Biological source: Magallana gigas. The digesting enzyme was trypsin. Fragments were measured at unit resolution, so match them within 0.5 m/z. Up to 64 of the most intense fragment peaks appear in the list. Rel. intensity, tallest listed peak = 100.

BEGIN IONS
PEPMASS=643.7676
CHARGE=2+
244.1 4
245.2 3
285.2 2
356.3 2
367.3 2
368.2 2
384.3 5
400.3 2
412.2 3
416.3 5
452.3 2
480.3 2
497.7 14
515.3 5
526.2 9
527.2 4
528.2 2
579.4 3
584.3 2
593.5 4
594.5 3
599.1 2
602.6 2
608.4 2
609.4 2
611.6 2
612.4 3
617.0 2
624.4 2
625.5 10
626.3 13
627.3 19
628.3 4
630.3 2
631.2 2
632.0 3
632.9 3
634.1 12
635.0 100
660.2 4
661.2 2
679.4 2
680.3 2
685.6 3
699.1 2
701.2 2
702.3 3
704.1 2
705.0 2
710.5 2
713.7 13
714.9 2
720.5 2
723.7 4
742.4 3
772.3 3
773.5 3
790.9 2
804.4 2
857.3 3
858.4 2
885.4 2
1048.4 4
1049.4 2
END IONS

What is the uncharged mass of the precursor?
Take the m/z, subtract 1.00728, multiply what remains by 2, and you get 1285.521 Da.

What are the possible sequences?
EYHDDPYYGK (prob. 99%)

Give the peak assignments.
412.2: b3-H2O | 497.7: y8++ | 627.3: y5 | 628.3: y5 M+1 | 635.0: precursor-H2O++ | 660.2: b5 | 661.2: b5 M+1 | 742.4: y6 | 857.3: y7 | 858.4: y7 M+1

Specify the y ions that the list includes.
y5, y6, y7 and y8.

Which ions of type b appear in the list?
b5.